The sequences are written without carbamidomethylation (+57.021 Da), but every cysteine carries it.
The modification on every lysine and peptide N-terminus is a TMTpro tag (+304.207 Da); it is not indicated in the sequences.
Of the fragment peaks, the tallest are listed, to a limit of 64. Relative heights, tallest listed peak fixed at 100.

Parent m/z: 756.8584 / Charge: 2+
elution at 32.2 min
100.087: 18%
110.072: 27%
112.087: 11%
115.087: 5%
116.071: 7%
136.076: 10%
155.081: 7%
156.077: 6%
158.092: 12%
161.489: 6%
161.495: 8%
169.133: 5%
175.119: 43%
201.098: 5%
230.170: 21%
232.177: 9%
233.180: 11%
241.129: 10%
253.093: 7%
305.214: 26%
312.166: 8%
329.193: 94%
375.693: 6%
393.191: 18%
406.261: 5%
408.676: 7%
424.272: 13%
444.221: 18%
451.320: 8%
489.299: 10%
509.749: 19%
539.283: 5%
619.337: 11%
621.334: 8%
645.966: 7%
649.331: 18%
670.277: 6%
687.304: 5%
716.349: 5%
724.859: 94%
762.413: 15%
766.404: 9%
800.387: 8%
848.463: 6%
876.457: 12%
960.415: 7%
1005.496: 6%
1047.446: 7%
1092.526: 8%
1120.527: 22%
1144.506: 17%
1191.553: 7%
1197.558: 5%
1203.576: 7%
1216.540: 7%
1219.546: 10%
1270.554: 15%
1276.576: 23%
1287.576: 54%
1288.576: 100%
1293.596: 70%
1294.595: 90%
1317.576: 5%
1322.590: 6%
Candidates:
#1 PSCLNEDAM(ox)R (prob. 99%)
Modified residues: oxidation on M9
Chemical formula: C54[13C]7H102N16[15N]2O22S2
Share of listed intensity explained: 40%
Bonds covered: 8 of 9
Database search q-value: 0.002
Order not shown by the fragments: P1-S2
Peaks accounted for: y3-64 (329.193), prec-64^2 (724.859), y1 (175.119), tag ion (305.214), b7 (1120.527), y3 (393.191), y4-64 (444.221), b3 (649.331), b4 (762.413), y1-17 (158.092), b5 (876.457), imm(R-17) (112.087), b2 (489.299), a3 (621.334), y7-64 (800.387), a7 (1092.526), y8-64 (960.415), b8 (1191.553), y9-64 (1047.446), a5 (848.463), b6 (1005.496), y6-64 (687.304)

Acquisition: The sample was sourced from Homo sapiens. Sample details: strain: HEK293; material: cells; fraction: 2. Protease for the digest: trypsin. Note that the data were acquired on Q Exactive with HCD fragmentation.